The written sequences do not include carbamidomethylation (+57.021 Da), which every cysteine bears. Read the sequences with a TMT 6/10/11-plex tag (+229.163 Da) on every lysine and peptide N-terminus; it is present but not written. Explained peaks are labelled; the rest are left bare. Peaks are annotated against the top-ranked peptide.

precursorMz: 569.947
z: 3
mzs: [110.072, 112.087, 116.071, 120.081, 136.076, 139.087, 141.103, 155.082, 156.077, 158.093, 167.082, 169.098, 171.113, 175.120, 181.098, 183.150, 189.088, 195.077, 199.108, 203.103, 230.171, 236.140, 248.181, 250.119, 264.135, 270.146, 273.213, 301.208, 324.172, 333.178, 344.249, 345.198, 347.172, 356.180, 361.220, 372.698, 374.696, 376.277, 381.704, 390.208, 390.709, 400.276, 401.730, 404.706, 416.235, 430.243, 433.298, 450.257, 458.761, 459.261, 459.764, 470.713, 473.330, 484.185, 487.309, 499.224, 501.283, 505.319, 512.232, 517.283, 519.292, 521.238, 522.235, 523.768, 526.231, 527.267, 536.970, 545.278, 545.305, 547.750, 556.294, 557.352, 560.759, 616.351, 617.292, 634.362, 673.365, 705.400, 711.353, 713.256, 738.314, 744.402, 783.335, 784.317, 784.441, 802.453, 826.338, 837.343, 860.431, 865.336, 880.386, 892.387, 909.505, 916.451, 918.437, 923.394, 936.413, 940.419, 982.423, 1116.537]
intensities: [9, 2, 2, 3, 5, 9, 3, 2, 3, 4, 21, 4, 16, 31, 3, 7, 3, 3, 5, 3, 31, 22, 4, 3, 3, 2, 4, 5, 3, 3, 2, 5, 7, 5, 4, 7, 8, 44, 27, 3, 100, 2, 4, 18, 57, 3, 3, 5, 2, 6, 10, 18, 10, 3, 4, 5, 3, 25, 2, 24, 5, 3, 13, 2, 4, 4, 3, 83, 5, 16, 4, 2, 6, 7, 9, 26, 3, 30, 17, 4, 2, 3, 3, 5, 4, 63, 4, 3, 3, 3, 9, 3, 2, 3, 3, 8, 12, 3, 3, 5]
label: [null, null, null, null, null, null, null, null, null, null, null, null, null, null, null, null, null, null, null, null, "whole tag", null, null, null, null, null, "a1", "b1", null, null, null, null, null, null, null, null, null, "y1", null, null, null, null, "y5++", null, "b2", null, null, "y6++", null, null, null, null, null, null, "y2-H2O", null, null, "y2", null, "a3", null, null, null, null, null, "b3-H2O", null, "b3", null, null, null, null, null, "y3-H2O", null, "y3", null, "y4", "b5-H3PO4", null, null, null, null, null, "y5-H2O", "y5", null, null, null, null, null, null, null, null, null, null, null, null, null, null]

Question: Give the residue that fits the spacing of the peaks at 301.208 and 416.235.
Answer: Here the gap is 115.027, a match for aspartate (D) with its residue mass of 115.027.

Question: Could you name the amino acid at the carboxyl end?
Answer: Lysine, K.

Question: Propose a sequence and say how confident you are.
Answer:
  ADEPS[Phospho]PPAEEK (99%)

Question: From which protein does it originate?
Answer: General transcription factor 3C polypeptide 4 (Gtf3c4, Q8BMQ2), residues 13 to 23.

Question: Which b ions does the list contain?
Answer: b1, b2 and b3.